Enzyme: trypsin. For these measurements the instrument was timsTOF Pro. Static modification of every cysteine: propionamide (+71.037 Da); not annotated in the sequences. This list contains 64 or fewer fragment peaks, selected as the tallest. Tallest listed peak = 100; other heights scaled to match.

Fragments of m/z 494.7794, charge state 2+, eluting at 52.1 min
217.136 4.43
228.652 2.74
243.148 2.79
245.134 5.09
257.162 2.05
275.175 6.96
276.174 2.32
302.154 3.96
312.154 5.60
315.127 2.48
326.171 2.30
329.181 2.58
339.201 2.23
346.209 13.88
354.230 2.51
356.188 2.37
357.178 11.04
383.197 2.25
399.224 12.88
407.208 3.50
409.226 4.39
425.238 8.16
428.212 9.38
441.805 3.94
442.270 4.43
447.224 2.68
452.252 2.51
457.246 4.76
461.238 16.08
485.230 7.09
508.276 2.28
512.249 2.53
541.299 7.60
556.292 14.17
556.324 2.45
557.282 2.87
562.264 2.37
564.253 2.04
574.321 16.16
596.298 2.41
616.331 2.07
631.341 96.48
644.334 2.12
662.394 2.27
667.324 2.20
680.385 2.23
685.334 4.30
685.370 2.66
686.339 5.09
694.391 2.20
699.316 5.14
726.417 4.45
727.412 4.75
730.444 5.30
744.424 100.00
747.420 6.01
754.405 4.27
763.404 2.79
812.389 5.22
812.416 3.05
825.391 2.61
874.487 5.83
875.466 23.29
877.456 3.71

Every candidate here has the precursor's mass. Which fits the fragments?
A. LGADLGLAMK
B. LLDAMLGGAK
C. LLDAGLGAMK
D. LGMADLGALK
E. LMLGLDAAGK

E.

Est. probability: 99%
Peak identities:
a2: 217.136
b2: 245.134
y3-H2O: 257.162
y3: 275.175
internal-MLG: 302.154
y4-NH3: 329.181
y4: 346.209
internal-GLDA: 357.178
internal-LGLD: 399.224
y5: 461.238
y6: 574.321
y7: 631.341
y8-H2O: 726.417
y8-NH3: 727.412
y8: 744.424
y9: 875.466